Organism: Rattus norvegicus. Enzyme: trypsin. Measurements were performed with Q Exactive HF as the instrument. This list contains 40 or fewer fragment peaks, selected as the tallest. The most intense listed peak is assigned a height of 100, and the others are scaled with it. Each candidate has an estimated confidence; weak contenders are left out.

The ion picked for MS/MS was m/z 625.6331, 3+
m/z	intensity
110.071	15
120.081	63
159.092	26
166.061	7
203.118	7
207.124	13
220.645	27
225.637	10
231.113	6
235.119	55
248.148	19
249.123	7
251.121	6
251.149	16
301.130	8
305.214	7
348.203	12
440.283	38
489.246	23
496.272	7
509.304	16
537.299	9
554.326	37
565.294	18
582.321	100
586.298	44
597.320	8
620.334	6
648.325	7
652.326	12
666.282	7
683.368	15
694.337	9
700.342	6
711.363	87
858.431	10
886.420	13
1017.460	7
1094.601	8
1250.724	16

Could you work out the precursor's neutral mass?
Computed: 1873.877 Da. Method: (m/z − 1.00728) × 3.

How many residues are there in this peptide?
It has 12 residues.

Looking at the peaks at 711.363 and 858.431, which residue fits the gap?
Taking the difference yields 147.068, in agreement with phenylalanine (F), residue mass 147.068.

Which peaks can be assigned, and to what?
489.246 is y4, 586.298 is y5 +P, 700.342 is y6 +N, 886.420 is y7 +W, 1017.460 is y8 +M, 582.321 is b2 +(+304.21)-NY, 711.363 is b3 +E, 858.431 is b4 +F, 565.294 is b2-NH3, 694.337 is b3-NH3, 554.326 is a2, 683.368 is a3, 207.124 is PH-CO internal, 235.119 is PH internal, 251.149 is HL internal, 301.130 is WN internal, 348.203 is PHL internal, 110.071 is Imm-H, 120.081 is Imm-F, 159.092 is Imm-W, 305.214 is cleaved tag

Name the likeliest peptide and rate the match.
(+304.21)-NYEFMWNPHLGY, probability 0.99